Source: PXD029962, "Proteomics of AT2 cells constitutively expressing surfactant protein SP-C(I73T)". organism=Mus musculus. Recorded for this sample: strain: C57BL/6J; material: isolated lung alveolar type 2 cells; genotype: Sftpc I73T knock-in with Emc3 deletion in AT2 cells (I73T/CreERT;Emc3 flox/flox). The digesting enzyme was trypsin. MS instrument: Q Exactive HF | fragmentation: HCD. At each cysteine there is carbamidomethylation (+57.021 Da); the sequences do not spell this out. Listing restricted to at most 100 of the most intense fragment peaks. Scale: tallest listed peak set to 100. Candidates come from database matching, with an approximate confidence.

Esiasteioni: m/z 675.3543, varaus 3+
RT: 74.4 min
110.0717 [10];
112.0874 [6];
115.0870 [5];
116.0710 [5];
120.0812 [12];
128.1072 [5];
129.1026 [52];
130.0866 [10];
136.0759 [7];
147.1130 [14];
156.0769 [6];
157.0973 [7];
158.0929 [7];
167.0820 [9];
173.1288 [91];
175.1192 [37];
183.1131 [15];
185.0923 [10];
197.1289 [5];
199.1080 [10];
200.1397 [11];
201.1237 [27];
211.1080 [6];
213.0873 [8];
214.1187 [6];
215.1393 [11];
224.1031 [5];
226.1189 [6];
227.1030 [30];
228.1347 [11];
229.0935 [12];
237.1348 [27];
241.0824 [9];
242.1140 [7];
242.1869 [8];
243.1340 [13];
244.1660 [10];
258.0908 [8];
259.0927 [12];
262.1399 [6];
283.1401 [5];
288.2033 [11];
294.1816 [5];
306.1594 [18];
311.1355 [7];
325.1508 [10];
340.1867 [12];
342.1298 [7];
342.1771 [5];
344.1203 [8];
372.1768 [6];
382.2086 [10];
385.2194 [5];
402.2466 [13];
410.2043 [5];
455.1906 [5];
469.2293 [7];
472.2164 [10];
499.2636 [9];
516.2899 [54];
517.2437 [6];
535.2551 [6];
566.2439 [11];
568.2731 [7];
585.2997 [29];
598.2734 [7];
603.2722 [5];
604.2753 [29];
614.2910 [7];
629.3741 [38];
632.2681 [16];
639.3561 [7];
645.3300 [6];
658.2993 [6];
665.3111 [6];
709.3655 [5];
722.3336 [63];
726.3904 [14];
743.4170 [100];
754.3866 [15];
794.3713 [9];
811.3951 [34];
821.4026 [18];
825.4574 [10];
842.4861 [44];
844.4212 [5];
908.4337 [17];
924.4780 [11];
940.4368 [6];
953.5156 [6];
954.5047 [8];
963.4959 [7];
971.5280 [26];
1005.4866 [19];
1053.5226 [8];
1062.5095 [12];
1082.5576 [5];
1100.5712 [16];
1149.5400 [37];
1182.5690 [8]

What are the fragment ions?
| m/z | ion |
|---|---|
| 175.1192 | y1 +R |
| 288.2033 | y2 +I |
| 402.2466 | y3 +N |
| 516.2899 | y4 +N |
| 629.3741 | y5 +L |
| 743.4170 | y6 +N |
| 842.4861 | y7 +V |
| 971.5280 | y8 +E |
| 1100.5712 | y9 +E |
| 242.1869 | b2 +IK |
| 585.2997 | b5 +NND |
| 811.3951 | b7 +PE |
| 924.4780 | b8 +L |
| 1053.5226 | b9 +E |
| 1182.5690 | b10 +E |
| 158.0929 | y1-17 |
| 385.2194 | y3-17 |
| 499.2636 | y4-17 |
| 726.3904 | y6-17 |
| 825.4574 | y7-17 |
| 953.5156 | y8-18 |
| 954.5047 | y8-17 |
| 1082.5576 | y9-18 |
| 568.2731 | b5-17 |
| 794.3713 | b7-17 |
| 340.1867 | internal-PEL |
| 342.1298 | internal-DPE |
| 342.1771 | internal-NLN |
| 344.1203 | internal-NND |
| 372.1768 | internal-ELE |
| 469.2293 | internal-PELE |
| 472.2164 | internal-KNND |
| 598.2734 | internal-PELEE |
| 112.0874 | R-17 immonium |

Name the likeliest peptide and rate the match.
IKNNDPELEEVNLNNIR
How sure: very strong

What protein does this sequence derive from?
Tropomodulin-1 (Tmod1, P49813), residues 190 to 206.

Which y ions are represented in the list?
y1, y2, y3, y4, y5, y6, y7, y8 and y9.

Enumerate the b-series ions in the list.
b2, b5, b7, b8, b9 and b10.

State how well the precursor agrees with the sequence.
Expected m/z 675.3518; deviation +3.8 ppm.